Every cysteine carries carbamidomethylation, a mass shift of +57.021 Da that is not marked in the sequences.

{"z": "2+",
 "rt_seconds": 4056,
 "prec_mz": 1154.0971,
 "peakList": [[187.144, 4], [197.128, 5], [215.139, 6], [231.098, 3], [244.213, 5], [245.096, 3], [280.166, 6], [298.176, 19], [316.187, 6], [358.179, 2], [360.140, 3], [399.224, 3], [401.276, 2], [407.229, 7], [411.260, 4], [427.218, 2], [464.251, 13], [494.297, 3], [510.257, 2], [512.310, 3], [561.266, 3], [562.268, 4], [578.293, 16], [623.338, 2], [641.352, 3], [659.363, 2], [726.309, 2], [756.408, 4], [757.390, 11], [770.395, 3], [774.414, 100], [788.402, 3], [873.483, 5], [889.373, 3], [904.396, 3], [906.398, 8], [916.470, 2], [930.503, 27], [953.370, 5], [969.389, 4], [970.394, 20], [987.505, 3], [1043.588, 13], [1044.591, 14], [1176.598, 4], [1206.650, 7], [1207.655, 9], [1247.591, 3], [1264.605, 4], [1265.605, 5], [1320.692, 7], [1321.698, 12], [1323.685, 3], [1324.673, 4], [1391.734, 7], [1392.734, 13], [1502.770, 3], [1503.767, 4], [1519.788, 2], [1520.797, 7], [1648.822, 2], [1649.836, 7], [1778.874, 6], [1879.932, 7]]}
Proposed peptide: LTTLTEEQANYIGVPVNGPYK
Assignment confidence: 0.99
Modified residues: none
Monoisotopic mass: 2306.1794 Da
Precursor error: +0.1 ppm
Protein: Adenosylhomocysteinase (EHI_068250, C4LU18)
Position in protein: 440-460
Precursor neutral mass: 2306.180 Da
Assignments:
407.229  y3
464.251  y4
578.293  y5
774.414  y7
873.483  y8
930.503  y9
1043.588  y10
1206.650  y11
1320.692  y12
1391.734  y13
1519.788  y14
1648.822  y15
215.139  b2
316.187  b3
659.363  b6
788.402  b7
916.470  b8
987.505  b9
1264.605  b11
561.266  y5-NH3
757.390  y7-NH3
1502.770  y14-NH3
197.128  b2-H2O
298.176  b3-H2O
411.260  b4-H2O
512.310  b5-H2O
641.352  b6-H2O
770.395  b7-H2O
187.144  a2
231.098  internal TE
360.140  internal TEE
1044.591  y10 iso1
1207.655  y11 iso1
1265.605  b11 iso1
1321.698  y12 iso1
1503.767  y14-NH3 iso1

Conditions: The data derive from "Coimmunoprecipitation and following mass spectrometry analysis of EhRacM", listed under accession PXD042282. Sample organism: Entamoeba histolytica HM-1:IMSS. Sample details: strain: HM-1:IMSS; material: trophozoites; genotype: empty vector (pEhEx-HA mock); treatment: DSP crosslinking; medium: BIS medium; extract: anti-HA co-immunoprecipitation eluate. Cleavage enzyme: trypsin. Tandem mass spectra were obtained on Orbitrap Fusion Lumos.